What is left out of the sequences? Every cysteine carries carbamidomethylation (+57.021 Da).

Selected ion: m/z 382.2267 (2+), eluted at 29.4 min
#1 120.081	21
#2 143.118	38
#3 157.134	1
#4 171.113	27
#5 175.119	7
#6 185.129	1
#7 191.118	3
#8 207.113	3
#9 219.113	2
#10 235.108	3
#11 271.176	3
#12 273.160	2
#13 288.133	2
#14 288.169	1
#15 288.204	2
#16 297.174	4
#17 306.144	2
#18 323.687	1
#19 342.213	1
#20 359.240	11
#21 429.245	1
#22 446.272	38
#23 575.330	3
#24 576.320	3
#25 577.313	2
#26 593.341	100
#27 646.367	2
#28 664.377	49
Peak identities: imm. F 120.081 | a2 143.118 | internal AI-CO 157.134 | b2 171.113 | y1 175.119 | internal AI 185.129 | internal AF-CO 191.118 | internal FS-CO 207.113 | internal AF 219.113 | internal FS 235.108 | y2-NH3 271.176 | internal AFS-H2O 288.133 | y5-H2O(2+) 288.169 | y2 288.204 | y5(2+) 297.174 | internal AFS 306.144 | y6-H2O(2+) 323.687 | y3-NH3 342.213 | y3 359.240 | y4-NH3 429.245 | y4 446.272 | y5-H2O 575.330 | y5-NH3 576.320 | y5 593.341 | y6-H2O 646.367 | y6 664.377
Interpretation: VAFSAIR, probability 99%
PTMs: none
Monoisotopic mass: 762.4388 Da
Mass error: +0.0 ppm
Explained intensity: 99%
Bonds covered: 6 of 6

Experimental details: Experimental condition: run type: standard. The peptide ions were fragmented by HCD. The sample consists of synthetic peptides.